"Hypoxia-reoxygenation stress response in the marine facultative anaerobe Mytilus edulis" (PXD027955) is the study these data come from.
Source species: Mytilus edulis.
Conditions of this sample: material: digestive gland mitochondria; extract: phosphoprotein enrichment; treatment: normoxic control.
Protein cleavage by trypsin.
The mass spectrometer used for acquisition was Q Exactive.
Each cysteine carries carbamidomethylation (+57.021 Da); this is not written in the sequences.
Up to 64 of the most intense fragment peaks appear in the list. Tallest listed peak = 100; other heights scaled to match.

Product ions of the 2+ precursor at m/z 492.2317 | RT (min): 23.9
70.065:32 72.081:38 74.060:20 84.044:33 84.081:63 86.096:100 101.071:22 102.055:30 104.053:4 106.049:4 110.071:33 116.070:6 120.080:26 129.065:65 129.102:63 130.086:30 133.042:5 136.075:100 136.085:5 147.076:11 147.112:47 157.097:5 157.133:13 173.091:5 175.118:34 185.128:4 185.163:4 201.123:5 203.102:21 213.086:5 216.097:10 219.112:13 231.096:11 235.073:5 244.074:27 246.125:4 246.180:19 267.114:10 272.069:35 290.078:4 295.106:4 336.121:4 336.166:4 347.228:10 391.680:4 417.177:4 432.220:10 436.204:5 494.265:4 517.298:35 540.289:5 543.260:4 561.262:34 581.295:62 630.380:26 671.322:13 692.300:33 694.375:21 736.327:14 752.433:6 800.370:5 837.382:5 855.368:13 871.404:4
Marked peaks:
- 72.081: imm V
- 74.060: imm T
- 84.044: imm E-H2O
- 84.081: imm K-NH3
- 86.096: imm L/I
- 102.055: a1
- 104.053: imm M
- 129.102: y1-H2O
- 130.086: y1-NH3
- 133.042: imm C(cam)
- 147.112: y1
- 246.180: y2
- 272.069: b2-H2O
- 290.078: b2
- 336.121: internal-SM(ox)T
- 347.228: y3
- 494.265: y4
- 517.298: y5-CH4SO
- 581.295: y5
- 630.380: y6-CH4SO
- 694.375: y6
- 837.382: y7-NH3
Best hit: ECISM(ox)TVK (very strong)
Mods: oxidation on M5; Elemental formula: C39H70N10O15S2; Intensity explained: 51%; Bond coverage: 6 of 7; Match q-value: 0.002; Source protein: Dynamin-like GTPase OPA1, mitochondrial (MEDL_40727, A0A8S3TBF0)